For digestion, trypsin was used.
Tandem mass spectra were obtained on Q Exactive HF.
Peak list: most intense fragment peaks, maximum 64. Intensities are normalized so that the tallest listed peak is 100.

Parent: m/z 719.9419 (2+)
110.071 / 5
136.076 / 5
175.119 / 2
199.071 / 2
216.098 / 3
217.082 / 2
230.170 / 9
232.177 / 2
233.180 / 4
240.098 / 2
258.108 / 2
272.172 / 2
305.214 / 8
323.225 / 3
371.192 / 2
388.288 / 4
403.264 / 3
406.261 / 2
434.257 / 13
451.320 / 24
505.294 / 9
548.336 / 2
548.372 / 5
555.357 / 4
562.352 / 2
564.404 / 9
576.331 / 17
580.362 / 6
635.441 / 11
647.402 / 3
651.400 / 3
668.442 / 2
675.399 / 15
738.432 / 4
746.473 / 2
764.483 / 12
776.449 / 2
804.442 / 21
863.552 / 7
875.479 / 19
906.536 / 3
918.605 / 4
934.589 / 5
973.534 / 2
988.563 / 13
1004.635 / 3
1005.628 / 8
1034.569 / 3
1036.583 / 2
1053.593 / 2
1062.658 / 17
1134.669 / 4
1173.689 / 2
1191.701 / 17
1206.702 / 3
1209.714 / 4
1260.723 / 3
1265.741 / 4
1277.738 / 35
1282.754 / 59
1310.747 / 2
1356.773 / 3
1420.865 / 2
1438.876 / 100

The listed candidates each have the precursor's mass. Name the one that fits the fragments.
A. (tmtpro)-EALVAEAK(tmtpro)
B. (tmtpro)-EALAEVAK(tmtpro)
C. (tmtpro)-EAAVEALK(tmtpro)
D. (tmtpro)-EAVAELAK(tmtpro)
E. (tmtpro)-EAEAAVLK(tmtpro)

Candidate C, (tmtpro)-EAAVEALK(tmtpro). b and y ions that find a matching peak: 7 for A, 6 for B, 14 for C, 10 for D and 8 for E.

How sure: almost certain
Annotation: 1438.876 [parent] | 451.320 [y1] | 804.442 [b5] | 875.479 [b6] | 576.331 [b3] | 675.399 [b4] | 988.563 [b7] | 434.257 [b1] | 764.483 [y4] | 635.441 [y3] | 564.404 [y2] | 505.294 [b2] | 1005.628 [y7] | 305.214 [tag ion] | 863.552 [y5] | 934.589 [y6] | 647.402 [a4] | 406.261 [a1] | 548.336 [a3] | 371.192 [AAVE internal] | 746.473 [y4-H2O] | 776.449 [a5]